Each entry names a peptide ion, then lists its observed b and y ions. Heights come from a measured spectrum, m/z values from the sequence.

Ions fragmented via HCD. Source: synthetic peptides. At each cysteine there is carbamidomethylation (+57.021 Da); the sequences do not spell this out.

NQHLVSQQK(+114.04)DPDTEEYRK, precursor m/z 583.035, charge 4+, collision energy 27
[
147.113 160 [y1]
243.109 150 [b2]
362.685 80 [y5^2]
380.168 220 [b3]
404.209 150 [b7^2]
413.209 560 [y6^2]
465.556 90 [y10^3]
466.277 160 [y3]
493.252 290 [b4]
508.243 70 [y11^3]
519.249 1000 [y8^2]
550.929 90 [y12^3]
576.762 490 [y9^2]
579.939 250 [y13^3]
589.307 120 [b9^2]
592.320 510 [b5]
595.320 360 [y4]
646.821 200 [b10^2]
650.657 110 [y15^3]
679.352 190 [b6]
696.343 530 [y16^3]
697.831 660 [y10^2]
752.861 290 [b12^2]
761.860 350 [y11^2]
807.411 200 [b7]
825.410 170 [y6]
867.906 90 [b14^2]
869.406 140 [y13^2]
935.469 110 [b8]
1037.490 340 [y8]
]

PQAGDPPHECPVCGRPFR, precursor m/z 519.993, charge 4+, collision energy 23
[
226.119 80 [b2]
297.156 20 [b3]
469.204 260 [b5]
472.220 20 [y11^3]
504.571 60 [y12^3]
536.922 1000 [y13^3]
566.257 20 [b6]
574.776 20 [y9^2]
594.272 50 [y15^3]
617.951 300 [y16^3]
639.298 40 [y10^2]
660.637 40 [y17^3]
707.827 20 [y11^2]
804.880 10 [y13^2]
]

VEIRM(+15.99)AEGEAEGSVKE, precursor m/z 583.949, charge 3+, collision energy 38
[
148.060 130 [y1]
229.118 500 [b2]
231.632 10 [y4^2]
249.655 20 [b4^2]
276.155 1000 [y2]
323.173 80 [b5^2]
342.202 10 [b3]
358.692 30 [b6^2]
375.224 140 [y3]
423.213 30 [b7^2]
451.724 40 [b8^2]
462.256 80 [y4]
498.303 70 [b4]
516.245 40 [b9^2]
519.277 450 [y5]
551.763 10 [b10^2]
645.339 60 [b5]
648.320 210 [y6]
704.822 10 [y13^2]
716.376 150 [b6]
719.357 250 [y7]
761.364 60 [y14^2]
825.886 40 [y15^2]
845.419 140 [b7]
848.400 20 [y8]
902.440 170 [b8]
905.421 130 [y9]
1031.483 120 [b9]
1034.464 20 [y10]
1102.520 40 [b10]
1105.501 10 [y11]
1375.616 20 [b13]
]

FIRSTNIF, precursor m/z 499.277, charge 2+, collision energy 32
[
166.086 420 [y1]
261.160 10 [b2]
279.170 30 [y2]
360.195 30 [b6^2]
417.261 20 [b3]
504.293 10 [b4]
605.341 50 [b5]
719.383 1000 [b6]
737.394 60 [y6]
832.468 170 [b7]
]

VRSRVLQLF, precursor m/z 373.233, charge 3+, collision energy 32
[
166.086 370 [y1]
250.159 80 [b4^2]
256.177 20 [b2]
279.170 20 [y2]
299.693 50 [b5^2]
356.235 240 [b6^2]
420.264 1000 [b7^2]
476.806 60 [b8^2]
711.462 40 [b6]
839.521 60 [b7]
]

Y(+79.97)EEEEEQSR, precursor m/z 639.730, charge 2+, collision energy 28
[
175.119 80 [y1]
262.151 230 [y2]
373.080 680 [b2]
390.210 250 [y3]
502.122 100 [b3]
519.252 450 [y4]
648.295 590 [y5]
777.337 660 [y6]
906.380 1000 [y7]
1035.422 100 [y8]
]

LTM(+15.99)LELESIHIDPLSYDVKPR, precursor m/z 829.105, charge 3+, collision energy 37
[
175.119 80 [y1]
215.139 150 [b2]
272.172 150 [y2]
362.174 150 [b3]
400.267 90 [y3]
432.732 10 [y7^2]
475.258 20 [b4]
499.335 410 [y4]
537.801 60 [y9^2]
595.314 20 [y10^2]
604.301 30 [b5]
614.362 70 [y5]
720.386 120 [y12^2]
777.425 100 [y6]
820.444 30 [y14^2]
846.428 10 [b7]
864.457 160 [y7]
884.965 20 [y15^2]
941.507 60 [y16^2]
977.541 50 [y8]
1006.028 50 [y17^2]
1062.570 40 [y18^2]
1074.594 1000 [y9]
1189.621 420 [y10]
1302.705 170 [y11]
1439.764 170 [y12]
1552.848 20 [y13]
1639.880 20 [y14]
1768.923 10 [y15]
]